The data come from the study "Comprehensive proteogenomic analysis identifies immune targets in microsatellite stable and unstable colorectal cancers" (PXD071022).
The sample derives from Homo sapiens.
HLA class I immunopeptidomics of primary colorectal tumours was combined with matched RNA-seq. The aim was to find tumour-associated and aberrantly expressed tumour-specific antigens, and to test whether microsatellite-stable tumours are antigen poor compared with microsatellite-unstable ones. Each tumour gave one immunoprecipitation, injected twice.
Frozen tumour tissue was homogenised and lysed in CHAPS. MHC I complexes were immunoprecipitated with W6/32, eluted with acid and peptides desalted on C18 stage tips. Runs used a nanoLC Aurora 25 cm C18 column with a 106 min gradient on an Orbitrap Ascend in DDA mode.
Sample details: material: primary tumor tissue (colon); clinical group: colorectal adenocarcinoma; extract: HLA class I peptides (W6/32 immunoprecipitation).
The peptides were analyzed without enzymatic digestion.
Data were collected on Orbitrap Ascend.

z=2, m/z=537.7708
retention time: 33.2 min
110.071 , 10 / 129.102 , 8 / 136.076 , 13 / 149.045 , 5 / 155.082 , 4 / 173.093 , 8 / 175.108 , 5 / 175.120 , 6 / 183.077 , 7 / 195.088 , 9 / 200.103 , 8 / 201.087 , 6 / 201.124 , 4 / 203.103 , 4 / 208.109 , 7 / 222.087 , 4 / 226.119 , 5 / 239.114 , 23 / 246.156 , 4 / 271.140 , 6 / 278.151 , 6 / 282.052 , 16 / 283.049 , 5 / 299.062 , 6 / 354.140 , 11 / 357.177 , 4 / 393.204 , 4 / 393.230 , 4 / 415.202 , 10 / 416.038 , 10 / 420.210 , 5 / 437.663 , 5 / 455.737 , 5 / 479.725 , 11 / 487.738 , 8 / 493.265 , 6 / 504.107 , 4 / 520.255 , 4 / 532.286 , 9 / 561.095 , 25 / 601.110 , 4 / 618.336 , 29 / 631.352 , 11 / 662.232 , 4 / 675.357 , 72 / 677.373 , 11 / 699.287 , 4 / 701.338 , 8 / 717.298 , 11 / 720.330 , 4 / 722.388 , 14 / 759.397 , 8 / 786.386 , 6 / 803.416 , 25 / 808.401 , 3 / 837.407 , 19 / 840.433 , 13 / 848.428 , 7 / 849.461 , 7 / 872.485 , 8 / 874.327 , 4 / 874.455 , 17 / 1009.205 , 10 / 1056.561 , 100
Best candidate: EAAQGPQFAR (prob. 0.99)
PTMs: none; Bonds covered: 6 of 9; From protein: Protein NYNRIN (NYNRIN, Q9P2P1); Protein's organism: Homo sapiens; Neutral mass: 1073.527 Da; Residues the ladder does not order: E1-A2, P6-F8
Peaks accounted for:
110.071 , 10 none / 129.102 , 8 none / 136.076 , 13 none / 149.045 , 5 none / 155.082 , 4 none / 173.093 , 8 a2 / 175.108 , 5 none / 175.120 , 6 y1 / 183.077 , 7 b2-H2O / 195.088 , 9 none / 200.103 , 8 none / 201.087 , 6 b2 / 201.124 , 4 none / 203.103 , 4 none / 208.109 , 7 none / 222.087 , 4 none / 226.119 , 5 none / 239.114 , 23 none / 246.156 , 4 y2 / 271.140 , 6 internal AAQ / 278.151 , 6 none / 282.052 , 16 none / 283.049 , 5 none / 299.062 , 6 none / 354.140 , 11 none / 357.177 , 4 none / 393.204 , 4 none / 393.230 , 4 none / 415.202 , 10 none / 416.038 , 10 none / 420.210 , 5 none / 437.663 , 5 none / 455.737 , 5 none / 479.725 , 11 none / 487.738 , 8 none / 493.265 , 6 none / 504.107 , 4 none / 520.255 , 4 none / 532.286 , 9 none / 561.095 , 25 none / 601.110 , 4 none / 618.336 , 29 y5 / 631.352 , 11 none / 662.232 , 4 none / 675.357 , 72 y6 / 677.373 , 11 none / 699.287 , 4 none / 701.338 , 8 none / 717.298 , 11 none / 720.330 , 4 none / 722.388 , 14 none / 759.397 , 8 none / 786.386 , 6 y7-NH3 / 803.416 , 25 y7 / 808.401 , 3 none / 837.407 , 19 none / 840.433 , 13 none / 848.428 , 7 none / 849.461 , 7 none / 872.485 , 8 none / 874.327 , 4 none / 874.455 , 17 y8 / 1009.205 , 10 none / 1056.561 , 100 none